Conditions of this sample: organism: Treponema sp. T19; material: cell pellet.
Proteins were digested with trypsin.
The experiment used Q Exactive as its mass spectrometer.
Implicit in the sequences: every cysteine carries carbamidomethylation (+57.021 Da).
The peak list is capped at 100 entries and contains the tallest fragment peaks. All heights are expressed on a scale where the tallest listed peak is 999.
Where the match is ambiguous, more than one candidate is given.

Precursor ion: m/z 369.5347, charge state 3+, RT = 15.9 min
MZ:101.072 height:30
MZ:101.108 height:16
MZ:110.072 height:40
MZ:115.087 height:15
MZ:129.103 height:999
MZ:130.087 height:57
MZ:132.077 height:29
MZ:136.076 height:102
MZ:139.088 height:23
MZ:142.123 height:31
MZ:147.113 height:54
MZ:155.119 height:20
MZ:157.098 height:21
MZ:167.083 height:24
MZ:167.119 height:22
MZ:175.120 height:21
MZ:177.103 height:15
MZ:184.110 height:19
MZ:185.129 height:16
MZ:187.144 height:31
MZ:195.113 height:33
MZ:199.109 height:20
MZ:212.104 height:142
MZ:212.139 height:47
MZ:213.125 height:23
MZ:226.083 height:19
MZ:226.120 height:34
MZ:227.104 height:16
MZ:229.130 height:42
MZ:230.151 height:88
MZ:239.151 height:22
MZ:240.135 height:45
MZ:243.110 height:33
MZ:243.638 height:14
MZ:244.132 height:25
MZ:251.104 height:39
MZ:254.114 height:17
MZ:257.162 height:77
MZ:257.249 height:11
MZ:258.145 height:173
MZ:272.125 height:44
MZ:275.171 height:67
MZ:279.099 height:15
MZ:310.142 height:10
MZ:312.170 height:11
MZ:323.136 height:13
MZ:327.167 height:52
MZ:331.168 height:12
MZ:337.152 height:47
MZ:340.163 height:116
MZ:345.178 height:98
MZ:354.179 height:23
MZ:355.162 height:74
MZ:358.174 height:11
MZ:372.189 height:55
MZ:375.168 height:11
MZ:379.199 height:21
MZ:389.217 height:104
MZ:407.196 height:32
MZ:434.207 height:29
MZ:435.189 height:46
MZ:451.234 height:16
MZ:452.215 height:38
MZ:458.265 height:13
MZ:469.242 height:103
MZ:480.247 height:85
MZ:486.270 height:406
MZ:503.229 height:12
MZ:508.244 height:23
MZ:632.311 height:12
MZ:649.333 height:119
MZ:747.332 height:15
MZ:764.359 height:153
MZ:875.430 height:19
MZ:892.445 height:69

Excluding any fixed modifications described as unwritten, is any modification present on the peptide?
Nope.

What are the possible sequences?
ITKDYPNQK
How sure: confident
Competing matches: nothing close

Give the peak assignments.
147.11,y1
275.17,y2
389.22,y3
195.11,y3^2
486.27,y4
243.64,y4^2
649.33,y5
764.36,y6
892.45,y7
458.27,b4
129.10,y1-18
130.09,y1-17
257.16,y2-18
258.15,y2-17
372.19,y3-17
469.24,y4-17
632.31,y5-17
747.33,y6-17
875.43,y7-17
187.14,a2
327.17,internal TKD-18
340.16,internal PNQ
345.18,internal TKD
375.17,internal YPN
407.20,internal KDY
503.23,internal YPNQ
508.24,internal TKDY
101.07,Q immonium
101.11,K immonium
136.08,Y immonium